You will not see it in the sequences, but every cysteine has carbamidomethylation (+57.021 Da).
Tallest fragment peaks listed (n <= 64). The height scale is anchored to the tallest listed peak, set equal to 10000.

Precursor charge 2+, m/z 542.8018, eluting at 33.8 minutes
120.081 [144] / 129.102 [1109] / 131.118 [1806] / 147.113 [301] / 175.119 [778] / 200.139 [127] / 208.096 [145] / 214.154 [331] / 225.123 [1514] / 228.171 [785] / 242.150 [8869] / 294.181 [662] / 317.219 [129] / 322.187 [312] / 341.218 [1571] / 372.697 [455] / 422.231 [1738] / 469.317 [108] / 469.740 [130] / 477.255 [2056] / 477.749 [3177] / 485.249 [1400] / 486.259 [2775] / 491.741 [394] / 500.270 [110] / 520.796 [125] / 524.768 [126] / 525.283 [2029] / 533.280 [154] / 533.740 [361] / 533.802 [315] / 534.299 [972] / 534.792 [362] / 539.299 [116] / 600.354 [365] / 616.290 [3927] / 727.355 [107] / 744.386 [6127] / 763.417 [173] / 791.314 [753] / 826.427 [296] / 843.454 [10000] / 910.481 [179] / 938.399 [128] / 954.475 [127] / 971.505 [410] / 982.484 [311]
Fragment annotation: 843.454 -> y6 | 242.150 -> b2 | 744.386 -> y5 | 616.290 -> y4 | 477.749 -> y7-NH3²⁺ | 486.259 -> y7²⁺ | 422.231 -> y6²⁺ | 341.218 -> b3 | 225.123 -> b2-NH3 | 485.249 -> y3 | 228.171 -> int(VK) | 175.119 -> y1 | 372.697 -> y5²⁺ | 971.505 -> y7 | 600.354 -> b5 | 214.154 -> a2 | 533.802 -> precursor-H2O²⁺ | 322.187 -> y2 | 826.427 -> y6-NH3 | 910.481 -> b7 | 763.417 -> b6 | 120.081 -> Imm-F | 469.317 -> b4 | 727.355 -> y5-NH3
Suggested sequence: LQVKMYFR 0.99
PTMs: none
Molecular formula: C51H81N13O11S
Error: -0.8 ppm
Intensity explained: 79%
Neutral mass: 1083.589 Da
Order not fixed by the main ion series: none

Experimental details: Experimental condition: run type: standard. Fragmented using HCD. The peptides are synthetic standards.